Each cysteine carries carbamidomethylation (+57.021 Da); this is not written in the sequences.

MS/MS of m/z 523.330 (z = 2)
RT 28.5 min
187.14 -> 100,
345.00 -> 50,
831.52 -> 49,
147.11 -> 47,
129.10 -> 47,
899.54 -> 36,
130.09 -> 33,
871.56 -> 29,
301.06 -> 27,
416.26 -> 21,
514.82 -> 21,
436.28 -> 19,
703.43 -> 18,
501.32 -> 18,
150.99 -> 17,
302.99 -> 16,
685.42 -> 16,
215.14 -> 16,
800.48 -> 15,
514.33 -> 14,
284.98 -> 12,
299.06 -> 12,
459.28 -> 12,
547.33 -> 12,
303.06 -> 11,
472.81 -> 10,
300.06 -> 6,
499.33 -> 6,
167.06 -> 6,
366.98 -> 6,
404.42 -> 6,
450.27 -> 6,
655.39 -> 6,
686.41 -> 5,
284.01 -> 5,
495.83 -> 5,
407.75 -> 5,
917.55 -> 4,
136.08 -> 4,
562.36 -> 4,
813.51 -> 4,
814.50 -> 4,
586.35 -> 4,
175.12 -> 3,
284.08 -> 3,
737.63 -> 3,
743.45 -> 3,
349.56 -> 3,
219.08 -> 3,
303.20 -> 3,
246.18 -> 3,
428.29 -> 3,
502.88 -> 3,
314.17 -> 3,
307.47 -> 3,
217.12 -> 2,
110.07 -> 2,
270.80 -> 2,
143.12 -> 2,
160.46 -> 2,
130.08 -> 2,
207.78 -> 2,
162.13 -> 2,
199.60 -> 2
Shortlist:
  TIKRPFGVK 99%
Modifications: none
Elemental formula: C49H84N14O11
Calculated mass: 1044.6444 Da
Matched intensity: 58%
Bonds covered: 8 of 8
Neutral mass: 1044.645 Da
Peak assignments: y1+ = 147.11, y2+ = 246.18, y3+ = 303.20, y4+ = 450.27, y5+ = 547.33, y6+ = 703.43, y7+ = 831.52, y7++ = 416.26, y8++ = 472.81, b2+ = 215.14, b4+ = 499.33, b6+ = 743.45, b7+ = 800.48, b8+ = 899.54, y1-H2O+ = 129.10, y1-NH3+ = 130.09, y7-NH3+ = 814.50, y7-NH3++ = 407.75, a2+ = 187.14, a8+ = 871.56, prec-H2O++ = 514.33

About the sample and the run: The material is from Homo sapiens. enzyme=trypsin. Tandem mass spectra were obtained by HCD.